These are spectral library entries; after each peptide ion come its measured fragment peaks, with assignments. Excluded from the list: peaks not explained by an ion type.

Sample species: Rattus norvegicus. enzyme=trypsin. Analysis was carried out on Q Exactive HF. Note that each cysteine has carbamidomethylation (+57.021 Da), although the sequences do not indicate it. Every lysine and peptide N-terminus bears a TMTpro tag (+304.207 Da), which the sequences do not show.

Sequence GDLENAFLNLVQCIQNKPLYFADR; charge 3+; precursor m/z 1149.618
120.081 -- 27 immonium F
136.076 -- 5 immonium Y
175.119 -- 38 y1
228.134 -- 8 internal-LN
290.146 -- 5 y2
305.214 -- 11 tag ion
361.183 -- 11 y3
477.263 -- 23 b2
508.252 -- 18 y4
590.347 -- 13 b3
671.315 -- 15 y5
719.390 -- 25 b4
833.432 -- 25 b5
881.451 -- 88 y7
904.469 -- 100 b6
1023.543 -- 10 a7
1051.538 -- 77 b7
1164.623 -- 37 b8
1278.665 -- 32 b9
1313.757 -- 17 y8
1391.751 -- 54 b10
1427.800 -- 21 y9
1490.820 -- 17 b11
1538.829 -- 5 y10-NH3
1555.857 -- 31 y10
1618.880 -- 5 b12
1636.861 -- 10 b23²⁺
1668.943 -- 17 y11
1828.969 -- 18 y12
1939.006 -- 15 y13-H2O
1957.030 -- 22 y13
2056.096 -- 22 y14
ID confidence: 0.99